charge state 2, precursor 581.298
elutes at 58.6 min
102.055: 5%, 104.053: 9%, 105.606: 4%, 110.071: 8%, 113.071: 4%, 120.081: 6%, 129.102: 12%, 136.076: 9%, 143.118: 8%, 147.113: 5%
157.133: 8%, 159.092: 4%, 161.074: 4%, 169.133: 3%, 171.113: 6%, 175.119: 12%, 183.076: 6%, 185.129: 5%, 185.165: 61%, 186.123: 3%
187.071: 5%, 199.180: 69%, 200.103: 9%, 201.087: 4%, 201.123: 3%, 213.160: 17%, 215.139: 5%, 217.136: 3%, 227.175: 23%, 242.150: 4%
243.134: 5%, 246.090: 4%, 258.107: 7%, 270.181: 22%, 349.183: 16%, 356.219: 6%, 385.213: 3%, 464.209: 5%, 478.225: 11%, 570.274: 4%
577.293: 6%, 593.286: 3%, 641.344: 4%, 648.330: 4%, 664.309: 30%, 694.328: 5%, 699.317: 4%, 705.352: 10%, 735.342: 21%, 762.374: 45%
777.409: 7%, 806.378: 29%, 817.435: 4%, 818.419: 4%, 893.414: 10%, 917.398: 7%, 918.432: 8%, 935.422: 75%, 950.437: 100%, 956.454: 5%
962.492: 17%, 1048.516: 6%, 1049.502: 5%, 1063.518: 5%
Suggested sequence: LIEAAWESSR - firm
PTMs: none | Molecular formula: C51H80N14O17 | Backbone bonds with an ion: 7 of 9 | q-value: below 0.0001 | Precursor neutral mass: 1160.581 Da
Peak labels: 175.119 y1; 349.183 y3; 478.225 y4; 664.309 y5; 735.342 y6; 806.378 y7; 935.422 y8; 227.175 b2; 356.219 b3; 199.180 a2; 102.055 Imm-E; 159.092 Imm-W
Probable co-eluting peptide: VIGMGGALDSSR (2+, m/z 581.80): 213.160 b2; 270.181 b3; 464.209 y4; 577.293 y5; 648.330 y6; 705.352 y7; 762.374 y8; 893.414 y9; 950.437 y10; 1063.518 y11

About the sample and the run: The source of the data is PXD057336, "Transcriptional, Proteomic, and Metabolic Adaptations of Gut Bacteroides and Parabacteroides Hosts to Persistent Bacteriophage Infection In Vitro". Protease used: trypsin. Mass spectrometer: Orbitrap Exploris 480. Fragmentation method: HCD.